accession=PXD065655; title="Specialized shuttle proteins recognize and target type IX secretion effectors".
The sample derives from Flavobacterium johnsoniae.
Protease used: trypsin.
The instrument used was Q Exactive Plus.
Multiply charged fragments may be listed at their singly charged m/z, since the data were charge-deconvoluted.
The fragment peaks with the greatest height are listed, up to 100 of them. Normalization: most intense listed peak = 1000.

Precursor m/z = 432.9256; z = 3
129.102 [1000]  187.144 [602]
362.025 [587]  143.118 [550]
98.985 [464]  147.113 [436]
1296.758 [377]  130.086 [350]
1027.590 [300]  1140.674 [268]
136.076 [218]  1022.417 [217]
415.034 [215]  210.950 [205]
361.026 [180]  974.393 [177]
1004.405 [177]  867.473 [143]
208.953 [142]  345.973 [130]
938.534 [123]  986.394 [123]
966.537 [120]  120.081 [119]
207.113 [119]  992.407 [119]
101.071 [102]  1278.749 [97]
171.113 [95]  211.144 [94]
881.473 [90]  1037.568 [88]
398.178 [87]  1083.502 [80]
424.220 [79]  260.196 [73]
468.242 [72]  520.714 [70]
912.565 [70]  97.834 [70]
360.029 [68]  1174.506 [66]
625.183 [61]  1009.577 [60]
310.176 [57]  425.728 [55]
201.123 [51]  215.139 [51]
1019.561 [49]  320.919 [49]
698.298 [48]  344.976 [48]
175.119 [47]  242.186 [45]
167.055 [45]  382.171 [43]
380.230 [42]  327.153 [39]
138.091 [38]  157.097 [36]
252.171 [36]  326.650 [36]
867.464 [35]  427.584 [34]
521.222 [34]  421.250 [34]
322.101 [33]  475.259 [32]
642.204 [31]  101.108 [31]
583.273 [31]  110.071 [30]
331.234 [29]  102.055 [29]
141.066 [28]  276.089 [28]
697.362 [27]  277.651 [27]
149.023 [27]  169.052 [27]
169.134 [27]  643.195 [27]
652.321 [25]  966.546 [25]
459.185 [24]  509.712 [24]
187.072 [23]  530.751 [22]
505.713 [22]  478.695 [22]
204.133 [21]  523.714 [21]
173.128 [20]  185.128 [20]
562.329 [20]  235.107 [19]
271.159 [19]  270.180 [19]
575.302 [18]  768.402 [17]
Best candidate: (fo)-KLDRPTQVALK, 75% / K(fo)LDRPTQVALK, 10% / another sequence or form, 15%
Precursor neutral mass: 1295.755 Da
Peak labels, assuming the first:
mz,ion
101.071,imm. Q
101.108,imm. K
129.102,a1
130.086,y1-NH3
147.113,y1
157.097,b1
242.186,a2
252.171,b2-H2O
260.196,y2
270.180,b2
271.159,b4^2+
331.234,y3
425.728,b7-NH3^2+
475.259,b8-NH3^2+
562.329,y10-NH3^2+
867.464,b7
912.565,y8
966.537,b8
1009.577,y9-H2O
1019.561,b9-H2O
1027.590,y9
1037.568,b9
1140.674,y10
1296.758,parent